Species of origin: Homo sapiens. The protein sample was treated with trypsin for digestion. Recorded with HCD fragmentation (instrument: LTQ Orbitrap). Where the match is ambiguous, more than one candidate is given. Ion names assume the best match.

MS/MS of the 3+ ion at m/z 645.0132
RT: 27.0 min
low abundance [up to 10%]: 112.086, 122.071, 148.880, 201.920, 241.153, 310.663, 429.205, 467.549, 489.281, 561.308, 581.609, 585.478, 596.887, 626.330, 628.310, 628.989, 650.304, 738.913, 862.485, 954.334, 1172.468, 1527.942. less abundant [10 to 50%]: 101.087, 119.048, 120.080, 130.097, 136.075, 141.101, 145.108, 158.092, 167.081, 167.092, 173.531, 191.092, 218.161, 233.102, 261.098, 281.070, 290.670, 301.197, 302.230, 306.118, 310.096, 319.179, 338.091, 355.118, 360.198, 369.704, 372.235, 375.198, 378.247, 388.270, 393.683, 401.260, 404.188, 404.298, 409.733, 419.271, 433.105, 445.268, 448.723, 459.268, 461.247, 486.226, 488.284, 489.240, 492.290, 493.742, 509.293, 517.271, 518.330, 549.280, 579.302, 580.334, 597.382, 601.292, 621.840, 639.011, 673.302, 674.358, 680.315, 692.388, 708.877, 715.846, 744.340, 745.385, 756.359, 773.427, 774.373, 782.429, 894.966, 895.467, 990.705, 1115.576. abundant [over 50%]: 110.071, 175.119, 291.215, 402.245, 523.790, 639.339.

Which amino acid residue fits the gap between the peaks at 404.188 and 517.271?
Taking the difference yields 113.083, in agreement with leucine or isoleucine (L/I), residue mass 113.084.

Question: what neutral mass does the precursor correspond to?
1932.018 Da = 3 × (m/z − 1.00728).

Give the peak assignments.
175.119  y1
404.188  y3
517.271  y4
774.373  y6
1115.576  y9
360.198  b2
409.733  b4 2+
459.268  b5 2+
523.790  b6 2+
580.334  b7 2+
708.877  b9 2+
158.092  y1-NH3
628.310  y5-H2O
756.359  y6-H2O
549.280  y9-H2O 2+
218.161  a1
639.011  prec-H2O 3+
639.339  prec-NH3 3+
112.086  Imm-R-NH3
145.108  whole tag

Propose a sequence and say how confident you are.
1) [iTRAQ4plex]-TNE[Carbamidomethyl]K[iTRAQ4plex]VELQELNDR | 90%

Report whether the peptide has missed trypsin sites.
No cut occurred after K4, so the count is 1.

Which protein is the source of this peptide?
Vimentin (VIM, P08670), residues 101 to 113 (other genes whose proteins hold it: 1).

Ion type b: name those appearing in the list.
b2, b4, b5, b6, b7 and b9.